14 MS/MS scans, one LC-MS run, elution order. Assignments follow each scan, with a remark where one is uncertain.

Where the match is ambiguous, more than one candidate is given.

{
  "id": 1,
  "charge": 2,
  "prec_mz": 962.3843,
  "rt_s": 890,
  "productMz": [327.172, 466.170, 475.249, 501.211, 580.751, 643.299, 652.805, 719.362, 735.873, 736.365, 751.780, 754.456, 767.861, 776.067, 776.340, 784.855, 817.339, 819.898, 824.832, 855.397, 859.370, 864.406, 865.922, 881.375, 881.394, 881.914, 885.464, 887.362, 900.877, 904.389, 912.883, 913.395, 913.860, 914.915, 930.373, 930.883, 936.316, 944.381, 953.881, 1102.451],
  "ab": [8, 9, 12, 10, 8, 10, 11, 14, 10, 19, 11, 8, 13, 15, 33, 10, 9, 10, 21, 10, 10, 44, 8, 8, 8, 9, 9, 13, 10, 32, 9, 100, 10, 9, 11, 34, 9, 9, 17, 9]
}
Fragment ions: y5 (475.249); y15++ (824.832); b4 (501.211); b13-H2O++ (751.780); precursor-H3PO4++ (913.395); precursor-NH3++ (953.881)
Sequence: M(+15.99)QPQSS(+79.97)GSLRS(+79.97)NAGAEK, 15%; or M(+15.99)QPQS(+79.97)SGSLRS(+79.97)NAGAEK, 10%; or M(+15.99)QPQSSGS(+79.97)LRS(+79.97)NAGAEK, 10%; or M(+15.99)QPQS(+79.97)SGS(+79.97)LRSNAGAEK, 10%
Localization is not certain.

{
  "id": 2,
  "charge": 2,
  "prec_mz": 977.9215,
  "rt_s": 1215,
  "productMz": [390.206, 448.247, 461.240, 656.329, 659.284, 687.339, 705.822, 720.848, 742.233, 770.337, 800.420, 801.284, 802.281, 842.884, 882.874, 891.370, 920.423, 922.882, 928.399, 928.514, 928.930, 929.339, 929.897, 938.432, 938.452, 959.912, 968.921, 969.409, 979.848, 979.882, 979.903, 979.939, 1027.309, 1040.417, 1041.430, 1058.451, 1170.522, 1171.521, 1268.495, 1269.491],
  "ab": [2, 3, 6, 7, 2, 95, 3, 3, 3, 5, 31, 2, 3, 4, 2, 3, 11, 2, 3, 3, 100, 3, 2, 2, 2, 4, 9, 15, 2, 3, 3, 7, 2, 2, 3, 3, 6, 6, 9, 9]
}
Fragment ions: y3 +TNR (390.206); y4 +A (461.240); y6 +PE (687.339); y7 +I (800.420); y8 +K (928.514); b9 (1027.309); b11 +KI (1268.495); y12-H3PO4++ (656.329); y13-H3PO4++ (720.848); y15-H3PO4++ (842.884); y15-H2O++ (882.874); b8-H3PO4 (801.284); b9-H3PO4 (929.339); b11-H3PO4 (1170.522); precursor-H3PO4++ (928.930); precursor-NH3++ (969.409); b11-H3PO4 M+1 (1171.521); b11 M+1 (1269.491)
Sequence: ATEDEGS(+79.97)EQKIPEATNR, 99%

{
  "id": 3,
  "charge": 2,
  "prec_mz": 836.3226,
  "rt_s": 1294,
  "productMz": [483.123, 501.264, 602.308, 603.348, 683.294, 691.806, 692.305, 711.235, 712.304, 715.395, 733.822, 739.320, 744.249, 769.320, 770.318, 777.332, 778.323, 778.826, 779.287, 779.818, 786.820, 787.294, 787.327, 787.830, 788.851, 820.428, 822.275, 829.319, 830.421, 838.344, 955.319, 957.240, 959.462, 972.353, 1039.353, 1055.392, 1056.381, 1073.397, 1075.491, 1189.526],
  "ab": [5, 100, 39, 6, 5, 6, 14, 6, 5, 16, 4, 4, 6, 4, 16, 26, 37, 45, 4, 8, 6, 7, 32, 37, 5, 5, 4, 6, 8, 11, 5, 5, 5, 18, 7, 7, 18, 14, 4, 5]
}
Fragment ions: y4 (501.264); y5 +T (602.308); y6 +L (715.395); y7 +D (830.421); y8 +E (959.462); y10 +DD (1189.526); b4 (483.123); b8 (957.240); b7-H3PO4 (744.249); b9-H3PO4 (972.353); b10-H3PO4 (1073.397); precursor-H3PO4++ (787.327); precursor-H3PO4++ M+1 (787.830)
Sequence: S(+79.97)SNNDDEDLTPEQK, 60%; or SS(+79.97)NNDDEDLTPEQK, 30%
Localization is not certain.

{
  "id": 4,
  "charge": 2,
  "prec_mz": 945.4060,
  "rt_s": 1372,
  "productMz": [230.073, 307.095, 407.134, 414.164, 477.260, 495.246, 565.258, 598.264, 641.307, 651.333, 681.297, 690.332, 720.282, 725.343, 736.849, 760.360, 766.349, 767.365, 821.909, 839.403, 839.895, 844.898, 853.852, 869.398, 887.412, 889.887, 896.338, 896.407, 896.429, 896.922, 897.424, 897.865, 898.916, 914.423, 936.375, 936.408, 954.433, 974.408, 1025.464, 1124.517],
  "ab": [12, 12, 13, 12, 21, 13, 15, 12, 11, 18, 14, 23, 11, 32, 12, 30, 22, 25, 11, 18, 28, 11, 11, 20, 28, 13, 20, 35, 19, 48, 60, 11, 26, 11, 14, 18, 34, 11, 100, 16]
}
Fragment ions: y5 (477.260); y7 +SS (651.333); y8 +D (766.349); y10 +ST (954.433); y11 +A (1025.464); y12 +V (1124.517); y15++ +PSA (690.332); b10 (936.375); y17-H3PO4++ (760.360); y19-H3PO4++ (839.403); b9-H3PO4 (767.365); precursor-H3PO4++ (896.429); precursor-H2O++ (936.408)
Sequence: NASAS(+79.97)PSAVASTDSSAATSK, 85%

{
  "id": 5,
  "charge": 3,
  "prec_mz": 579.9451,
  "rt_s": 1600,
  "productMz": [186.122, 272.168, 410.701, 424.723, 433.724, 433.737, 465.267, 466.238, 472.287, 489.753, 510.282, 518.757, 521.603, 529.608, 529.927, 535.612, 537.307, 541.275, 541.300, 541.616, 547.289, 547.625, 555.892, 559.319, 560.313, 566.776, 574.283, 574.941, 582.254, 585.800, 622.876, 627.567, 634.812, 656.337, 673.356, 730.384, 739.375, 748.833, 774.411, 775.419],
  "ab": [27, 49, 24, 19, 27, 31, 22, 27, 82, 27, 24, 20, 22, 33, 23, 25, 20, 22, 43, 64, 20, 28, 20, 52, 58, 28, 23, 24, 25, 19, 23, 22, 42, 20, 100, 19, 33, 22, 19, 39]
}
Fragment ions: y2 +PR (272.168); y4 +SI (472.287); y5 +S (559.319); y6 +N (673.356); y7 +T (774.411); y13++ (748.833); b4 (510.282); y5-H2O (541.300); y6-NH3 (656.337); b8-H3PO4++ (433.737); b10-H3PO4++ (541.275); precursor-H3PO4+++ (547.289); precursor-NH3+++ (574.283); precursor-H3PO4+++ M+1 (547.625)
Sequence: KLMHSSS(+79.97)LTNSSIPR, 40%; or KLMHS(+79.97)SSLTNSSIPR, 30%; or KLMHSS(+79.97)SLTNSSIPR, 25%
Localization is not certain.

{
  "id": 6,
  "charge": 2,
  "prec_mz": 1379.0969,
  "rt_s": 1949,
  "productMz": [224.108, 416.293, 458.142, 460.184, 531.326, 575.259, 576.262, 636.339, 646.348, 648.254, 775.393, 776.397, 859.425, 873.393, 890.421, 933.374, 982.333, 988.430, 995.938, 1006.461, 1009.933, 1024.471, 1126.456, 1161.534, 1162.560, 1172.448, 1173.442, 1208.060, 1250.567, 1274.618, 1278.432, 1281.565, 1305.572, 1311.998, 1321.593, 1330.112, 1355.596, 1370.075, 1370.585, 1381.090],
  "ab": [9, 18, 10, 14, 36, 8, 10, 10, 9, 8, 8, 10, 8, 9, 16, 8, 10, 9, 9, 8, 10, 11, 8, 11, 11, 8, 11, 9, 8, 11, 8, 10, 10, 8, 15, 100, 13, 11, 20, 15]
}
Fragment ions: y3 +RLK (416.293); y4 +D (531.326); y5 +D (646.348); y6 +E (775.393); y7 +D (890.421); b4 (460.184); b9 (1024.471); b10 +H (1161.534); b11 +L (1274.618); y7-NH3 (873.393); y8-NH3 (988.430); b9-H2O (1006.461); precursor-H3PO4++ (1330.112); precursor-H2O++ (1370.075); precursor-NH3++ (1370.585)
Sequence: NMVDLVNTHHLHSS(+79.97)SDDEDDRLK, 30%; or NMVDLVNTHHLHS(+79.97)SSDDEDDRLK, 30%; or NMVDLVNTHHLHSSS(+79.97)DDEDDRLK, 30%
Localization is not certain.

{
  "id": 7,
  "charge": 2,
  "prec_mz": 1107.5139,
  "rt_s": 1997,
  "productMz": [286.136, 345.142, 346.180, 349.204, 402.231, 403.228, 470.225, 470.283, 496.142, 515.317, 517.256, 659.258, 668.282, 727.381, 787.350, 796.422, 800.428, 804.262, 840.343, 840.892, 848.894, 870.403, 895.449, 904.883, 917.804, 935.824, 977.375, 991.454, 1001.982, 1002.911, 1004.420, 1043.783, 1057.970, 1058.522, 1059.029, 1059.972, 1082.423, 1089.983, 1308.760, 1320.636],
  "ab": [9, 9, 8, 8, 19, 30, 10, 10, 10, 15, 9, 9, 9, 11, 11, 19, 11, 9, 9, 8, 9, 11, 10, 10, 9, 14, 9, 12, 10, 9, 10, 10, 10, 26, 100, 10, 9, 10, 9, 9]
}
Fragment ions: y4 (402.231); y5 +L (515.317); y13 (1320.636); b8 (991.454); y16-H2O++ (848.894); y19-H3PO4++ (1001.982); b7-H3PO4 (796.422); precursor-H3PO4++ (1058.522)
Sequence: IKEEQVS(+79.97)PSQYGGSELPSAK, 85%

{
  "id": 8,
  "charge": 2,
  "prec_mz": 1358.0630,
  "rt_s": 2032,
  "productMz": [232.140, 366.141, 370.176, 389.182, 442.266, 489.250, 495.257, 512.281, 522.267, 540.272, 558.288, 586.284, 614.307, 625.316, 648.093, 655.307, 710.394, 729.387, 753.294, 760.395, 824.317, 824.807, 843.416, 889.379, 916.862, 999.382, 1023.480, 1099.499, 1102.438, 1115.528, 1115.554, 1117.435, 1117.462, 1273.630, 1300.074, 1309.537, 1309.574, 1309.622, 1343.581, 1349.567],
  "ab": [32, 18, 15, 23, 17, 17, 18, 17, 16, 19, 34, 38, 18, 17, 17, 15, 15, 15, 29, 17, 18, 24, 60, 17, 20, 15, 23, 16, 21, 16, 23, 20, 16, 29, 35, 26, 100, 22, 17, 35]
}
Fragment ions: y2 +GR (232.140); y4 +EQ (489.250); y5 +P (586.284); y6 +S(+79.97) (753.294); b7 (558.288); b10 +LGD (843.416); y6-H3PO4 (655.307); y10-H3PO4 (1115.528); b5-H2O (370.176); b7-H2O (540.272); b9-H2O (710.394); precursor-NH3++ (1349.567)
Sequence: ATGSAGLLGDPEC(+57.02)EGSPPEHS(+79.97)PEQGR, 90%

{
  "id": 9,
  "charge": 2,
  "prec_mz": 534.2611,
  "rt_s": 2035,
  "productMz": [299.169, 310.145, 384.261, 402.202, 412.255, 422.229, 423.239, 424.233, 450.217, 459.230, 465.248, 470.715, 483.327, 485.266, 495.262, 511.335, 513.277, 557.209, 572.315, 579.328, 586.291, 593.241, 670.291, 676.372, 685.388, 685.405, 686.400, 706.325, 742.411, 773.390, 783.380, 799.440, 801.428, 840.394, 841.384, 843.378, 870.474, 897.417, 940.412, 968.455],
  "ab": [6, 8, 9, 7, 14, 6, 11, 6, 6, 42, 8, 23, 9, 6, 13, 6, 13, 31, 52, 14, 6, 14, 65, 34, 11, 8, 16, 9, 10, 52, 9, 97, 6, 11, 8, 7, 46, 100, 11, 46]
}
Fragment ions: y5 (557.209); y6 +L (670.291); y7 +L (783.380); y8 +G (840.394); y9 +G (897.417); y10 +A (968.455); y5-H3PO4 (459.230); y6-H3PO4 (572.315); y7-H3PO4 (685.405); y8-H3PO4 (742.411); y9-H3PO4 (799.440); y10-H3PO4 (870.474); internal AGGL (299.169)
Sequence: VAGGLLGS(+79.97)GTR, 75%; or VAGGLLGSGT(+79.97)R, 25%
Localization is not certain.

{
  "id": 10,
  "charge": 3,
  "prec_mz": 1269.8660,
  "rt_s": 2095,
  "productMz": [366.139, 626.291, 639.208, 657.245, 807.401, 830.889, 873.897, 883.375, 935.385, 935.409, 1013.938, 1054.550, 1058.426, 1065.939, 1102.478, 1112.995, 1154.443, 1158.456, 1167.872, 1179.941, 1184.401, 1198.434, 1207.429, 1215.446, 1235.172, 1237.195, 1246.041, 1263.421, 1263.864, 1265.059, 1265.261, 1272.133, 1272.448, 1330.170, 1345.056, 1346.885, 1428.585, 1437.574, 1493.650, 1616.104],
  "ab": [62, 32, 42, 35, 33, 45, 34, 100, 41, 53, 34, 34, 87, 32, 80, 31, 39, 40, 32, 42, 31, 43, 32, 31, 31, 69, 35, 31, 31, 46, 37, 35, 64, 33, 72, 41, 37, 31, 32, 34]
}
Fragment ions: none
Sequence: unknown

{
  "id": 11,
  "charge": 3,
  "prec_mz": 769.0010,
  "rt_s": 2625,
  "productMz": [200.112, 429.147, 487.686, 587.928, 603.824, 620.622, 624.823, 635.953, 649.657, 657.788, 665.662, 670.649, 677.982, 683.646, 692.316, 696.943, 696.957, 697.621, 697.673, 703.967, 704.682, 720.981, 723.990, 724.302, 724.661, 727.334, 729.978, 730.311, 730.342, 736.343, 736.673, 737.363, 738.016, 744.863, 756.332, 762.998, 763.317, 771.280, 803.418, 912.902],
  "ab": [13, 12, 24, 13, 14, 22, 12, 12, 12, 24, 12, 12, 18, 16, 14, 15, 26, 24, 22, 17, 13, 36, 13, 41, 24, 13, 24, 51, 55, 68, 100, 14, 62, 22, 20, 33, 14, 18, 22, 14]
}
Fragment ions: y8++ (487.686); y12++ (657.788); precursor-H3PO4+++ (736.343); precursor-H2O+++ (762.998); precursor-NH3+++ (763.317); precursor-H3PO4+++ M+1 (736.673)
Sequence: S(+79.97)ASSLNHTILAGVHSNDHS(+79.97)VV, 15%; or S(+79.97)ASSLNHTILAGVHS(+79.97)NDHSVV, 10%; or SASS(+79.97)LNHTILAGVHSNDHS(+79.97)VV, 5%
Localization is not certain.

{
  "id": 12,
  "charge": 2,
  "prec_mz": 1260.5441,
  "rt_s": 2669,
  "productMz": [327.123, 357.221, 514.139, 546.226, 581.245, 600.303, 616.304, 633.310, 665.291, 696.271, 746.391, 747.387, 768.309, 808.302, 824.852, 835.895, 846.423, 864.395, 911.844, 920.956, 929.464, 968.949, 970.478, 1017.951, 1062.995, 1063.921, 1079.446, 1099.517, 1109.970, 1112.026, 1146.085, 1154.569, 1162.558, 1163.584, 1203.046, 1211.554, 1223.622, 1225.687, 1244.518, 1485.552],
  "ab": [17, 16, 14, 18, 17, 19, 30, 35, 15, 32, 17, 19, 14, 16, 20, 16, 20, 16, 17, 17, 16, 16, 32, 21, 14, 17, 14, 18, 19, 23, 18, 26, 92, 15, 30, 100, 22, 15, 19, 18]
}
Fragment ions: y5 (633.310); y6 +I (746.391); y8 +SH (970.478); b5 (581.245); b6 +D (696.271); b10-NH3 (1079.446); precursor-H3PO4++ (1211.554)
Sequence: S(+79.97)LRGSDALSETS(+79.97)SVSHIEDLEK, 10%; or SLRGSDALS(+79.97)ETS(+79.97)SVSHIEDLEK, 10%; or S(+79.97)LRGSDALSETSS(+79.97)VSHIEDLEK, 10%; or SLRGSDALS(+79.97)ETSS(+79.97)VSHIEDLEK, 5%
Localization is not certain.

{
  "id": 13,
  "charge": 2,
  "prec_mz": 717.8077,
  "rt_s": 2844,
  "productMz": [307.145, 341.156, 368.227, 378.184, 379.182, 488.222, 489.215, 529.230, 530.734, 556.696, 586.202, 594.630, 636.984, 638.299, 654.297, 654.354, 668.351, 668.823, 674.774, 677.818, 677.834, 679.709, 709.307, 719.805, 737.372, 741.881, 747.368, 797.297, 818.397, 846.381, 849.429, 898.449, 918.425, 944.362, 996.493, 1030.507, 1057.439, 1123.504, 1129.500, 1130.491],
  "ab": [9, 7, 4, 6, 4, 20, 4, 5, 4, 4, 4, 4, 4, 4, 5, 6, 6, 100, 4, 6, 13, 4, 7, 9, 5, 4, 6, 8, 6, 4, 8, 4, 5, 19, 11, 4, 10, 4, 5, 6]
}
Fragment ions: y2 +C(+57.02)K (307.145); y3 +A (378.184); y7 (849.429); y8 +F (996.493); b4 (586.202); b6 +PN (797.297); b7 +F (944.362); b8 +L (1057.439); b8++ (529.230); b3-H3PO4 (341.156); b4-H3PO4 (488.222); b7-H3PO4 (846.381); b9-H3PO4 (1030.507); precursor-H3PO4++ (668.823); precursor-NH3++ (709.307)
Sequence: RDS(+79.97)FPNFLAC(+57.02)K, 99%

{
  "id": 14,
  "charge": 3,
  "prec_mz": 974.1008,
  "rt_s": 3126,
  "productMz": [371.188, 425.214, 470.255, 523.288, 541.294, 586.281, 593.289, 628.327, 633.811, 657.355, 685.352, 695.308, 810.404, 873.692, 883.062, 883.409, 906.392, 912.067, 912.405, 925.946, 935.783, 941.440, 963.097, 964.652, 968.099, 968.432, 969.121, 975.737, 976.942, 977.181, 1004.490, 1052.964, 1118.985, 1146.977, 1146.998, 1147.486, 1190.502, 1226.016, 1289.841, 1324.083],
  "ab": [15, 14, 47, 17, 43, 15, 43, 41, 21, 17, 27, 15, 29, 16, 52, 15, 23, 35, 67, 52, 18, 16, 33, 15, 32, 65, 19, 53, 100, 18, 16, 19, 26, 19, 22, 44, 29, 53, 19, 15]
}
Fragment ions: y5 (593.289); y18++ (925.946); y20++ +SS(+79.97) (1052.964); y22++ +GM (1146.998); y23++ +S (1190.502); y24++ +A (1226.016); y26++ +PV (1324.083); y26+++ (883.062); y27+++ +S (912.067); b4 (371.188); b5 +V (470.255); b6 +A (541.294); b7 +S (628.327); b8 +G (685.352); b6-H2O (523.288); a8 (657.355); precursor-H3PO4+++ (941.440); precursor-H2O+++ (968.099); precursor-NH3+++ (968.432); y27+++ M+1 (912.405)
Sequence: VSSPVASGMSS(+79.97)PSGGSTVSFSHTLPDFSK, 60%; or VSSPVASGMS(+79.97)SPSGGSTVSFSHTLPDFSK, 20%
Localization is not certain.

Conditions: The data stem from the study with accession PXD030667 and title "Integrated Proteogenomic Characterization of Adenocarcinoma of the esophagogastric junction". Sample: Homo sapiens. Digestion of the proteins employed trypsin. Recorded on autoflex.